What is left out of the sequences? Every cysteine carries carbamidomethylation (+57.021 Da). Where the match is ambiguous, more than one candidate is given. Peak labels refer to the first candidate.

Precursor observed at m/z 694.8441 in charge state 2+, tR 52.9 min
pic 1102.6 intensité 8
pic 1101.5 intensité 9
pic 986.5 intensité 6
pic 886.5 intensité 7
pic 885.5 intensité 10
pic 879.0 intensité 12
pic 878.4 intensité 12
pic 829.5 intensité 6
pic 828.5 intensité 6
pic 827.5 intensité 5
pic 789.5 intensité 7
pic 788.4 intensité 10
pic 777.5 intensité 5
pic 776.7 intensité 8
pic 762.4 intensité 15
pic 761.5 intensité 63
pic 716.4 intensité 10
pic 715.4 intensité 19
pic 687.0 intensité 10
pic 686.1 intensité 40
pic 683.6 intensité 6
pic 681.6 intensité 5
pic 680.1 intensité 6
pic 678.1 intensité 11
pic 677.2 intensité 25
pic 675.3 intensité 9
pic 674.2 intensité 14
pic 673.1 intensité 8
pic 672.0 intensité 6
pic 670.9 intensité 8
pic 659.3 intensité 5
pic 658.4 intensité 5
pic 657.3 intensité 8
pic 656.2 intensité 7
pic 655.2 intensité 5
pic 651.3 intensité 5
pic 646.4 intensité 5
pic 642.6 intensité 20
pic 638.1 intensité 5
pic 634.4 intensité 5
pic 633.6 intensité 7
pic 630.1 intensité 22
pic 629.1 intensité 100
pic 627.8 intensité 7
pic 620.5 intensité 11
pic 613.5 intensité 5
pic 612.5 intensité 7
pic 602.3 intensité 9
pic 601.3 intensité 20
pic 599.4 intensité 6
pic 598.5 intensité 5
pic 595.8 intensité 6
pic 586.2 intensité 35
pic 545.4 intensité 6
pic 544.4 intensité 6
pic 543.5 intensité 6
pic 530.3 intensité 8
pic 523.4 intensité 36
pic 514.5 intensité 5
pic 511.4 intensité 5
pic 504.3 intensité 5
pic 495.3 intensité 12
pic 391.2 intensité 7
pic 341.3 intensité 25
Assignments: y5 (601.3), y6 (715.4), y7 (828.5), y8 (885.5), y9 (986.5), y10 (1101.5), b6 (674.2), b7 (788.4), b11++ (642.6), prec-H2O++ (686.1), y5 isotope (602.3), y6 isotope (716.4), y10 isotope (1102.6)
Candidates, best first:
1. WTDTGINPRIES (prob. 0.99)
Modifications: none; Chemical formula: C60H93N17O21; Monoisotopic mass: 1387.6732 Da; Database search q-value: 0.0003; Protein match: Pro-epidermal growth factor (EGF, P01133)

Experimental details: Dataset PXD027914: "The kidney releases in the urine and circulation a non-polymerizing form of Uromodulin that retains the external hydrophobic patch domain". The analysed material came from Homo sapiens. Conditions of this sample: method: Orbitrap Fusion Lumos, chymotrypsin digest, CID. Enzymatic digestion was performed using chymotrypsin. Fragmentation method: CID. MS2 resolution: low (0.5 m/z tolerance).